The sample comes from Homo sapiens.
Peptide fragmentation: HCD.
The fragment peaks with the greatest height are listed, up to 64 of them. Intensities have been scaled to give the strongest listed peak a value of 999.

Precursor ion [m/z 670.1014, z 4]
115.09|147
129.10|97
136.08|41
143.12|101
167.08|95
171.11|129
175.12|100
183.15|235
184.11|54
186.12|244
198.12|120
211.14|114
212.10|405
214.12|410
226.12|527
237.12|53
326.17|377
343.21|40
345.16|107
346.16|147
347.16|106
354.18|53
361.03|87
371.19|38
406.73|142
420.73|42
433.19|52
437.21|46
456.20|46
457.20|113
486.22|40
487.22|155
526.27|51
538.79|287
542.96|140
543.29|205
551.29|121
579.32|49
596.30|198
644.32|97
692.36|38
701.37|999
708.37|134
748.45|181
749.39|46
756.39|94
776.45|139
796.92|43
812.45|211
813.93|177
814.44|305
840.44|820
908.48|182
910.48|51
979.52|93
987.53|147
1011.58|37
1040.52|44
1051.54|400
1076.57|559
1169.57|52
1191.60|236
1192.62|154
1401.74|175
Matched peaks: 175.12 is y1 +R | 579.32 is y4 +EFK | 708.37 is y5 +E | 908.48 is y7 +SL | 979.52 is y8 +A | 1076.57 is y9 +P | 538.79 is y9++ | 1191.60 is y10 +D | 596.30 is y10++ | 1401.74 is y12 +PI | 701.37 is y12++ | 813.93 is y14++ +PQ | 542.96 is y14+++ | 343.21 is b3 +VSR | 644.32 is b6 +PM[Oxidation]G | 371.19 is b7++ +P | 840.44 is b8 +V | 420.73 is b8++ | 1051.54 is b10 +PN | 526.27 is b10++ | 756.39 is y13-H2O++ | 910.48 is y16-H2O++ | 776.45 is b8-CH4SO | 987.53 is b10-CH4SO | 812.45 is a8 | 183.15 is internal-PI-CO | 184.11 is internal-PN-CO | 198.12 is internal-PQ-CO | 211.14 is internal-PI | 212.10 is internal-PN | 226.12 is internal-PQ | 326.17 is internal-PID | 551.29 is internal-PQPID | 543.29 is y14+++ M+1
Candidate: VSRPM[Oxidation]GPVPNPQPIDPASLEEFKR (confidence 99%)
Theoretical neutral mass: 2676.3694 Da
Bonds covered: 13 of 23
From protein: Plasmalemma vesicle-associated protein (PLVAP, Q9BX97)
Protein positions: 400-423
Species: Homo sapiens
Residues the ladder does not order: V1-R3, P4-G6, P9-N10, P11-Q12, P13-I14, S18-L19, E21-K23